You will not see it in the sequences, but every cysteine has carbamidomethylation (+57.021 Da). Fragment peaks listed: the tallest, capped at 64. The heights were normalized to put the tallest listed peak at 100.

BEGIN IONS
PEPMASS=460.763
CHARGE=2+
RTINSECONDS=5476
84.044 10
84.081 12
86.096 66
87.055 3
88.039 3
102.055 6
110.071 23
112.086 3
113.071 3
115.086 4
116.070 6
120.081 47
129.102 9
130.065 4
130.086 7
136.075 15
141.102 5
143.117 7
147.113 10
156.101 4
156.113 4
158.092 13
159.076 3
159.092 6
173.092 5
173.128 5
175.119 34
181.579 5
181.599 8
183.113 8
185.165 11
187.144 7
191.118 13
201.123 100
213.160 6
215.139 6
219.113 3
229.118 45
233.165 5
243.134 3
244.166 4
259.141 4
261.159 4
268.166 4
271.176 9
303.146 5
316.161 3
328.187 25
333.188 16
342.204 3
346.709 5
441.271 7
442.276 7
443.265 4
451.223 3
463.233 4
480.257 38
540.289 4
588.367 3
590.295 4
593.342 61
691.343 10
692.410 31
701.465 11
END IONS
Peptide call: DLVLFGTR 98%
Elemental formula: C42H69N11O12
Calculated monoisotopic mass: 919.5127 Da
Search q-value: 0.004
Protein: Inter-alpha-trypsin inhibitor heavy chain H1 (ITIH1, P19827)
Position in protein: 329-336
Taxon: Homo sapiens
Precursor neutral mass: 919.511 Da
Specificity: one end was not made by the enzyme
Peak annotations:
| m/z | ion |
|---|---|
| 86.10 | immonium L/I |
| 88.04 | a1 |
| 112.09 | immonium R-NH3 |
| 120.08 | immonium F |
| 158.09 | y1-NH3 |
| 159.08 | internal GT |
| 175.12 | y1 |
| 185.17 | internal LV-CO |
| 201.12 | a2 |
| 213.16 | internal LV |
| 229.12 | b2 |
| 233.17 | internal LF-CO |
| 259.14 | y2-NH3 |
| 261.16 | internal LF |
| 316.16 | y3-NH3 |
| 328.19 | b3 |
| 333.19 | y3 |
| 346.71 | y6^2+ |
| 441.27 | b4 |
| 463.23 | y4-NH3 |
| 480.26 | y4 |
| 593.34 | y5 |
| 692.41 | y6 |

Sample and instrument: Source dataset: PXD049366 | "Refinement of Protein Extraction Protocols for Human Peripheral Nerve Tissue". The sample was obtained from Homo sapiens. Experimental condition: material: sural nerve tissue, fresh frozen; extract: RIPA buffer then 8 M urea, Bullet Blender; dose: 4700 µg tissue. Digestion was done with trypsin. The spectra come from Orbitrap Eclipse, and fragmentation was by HCD.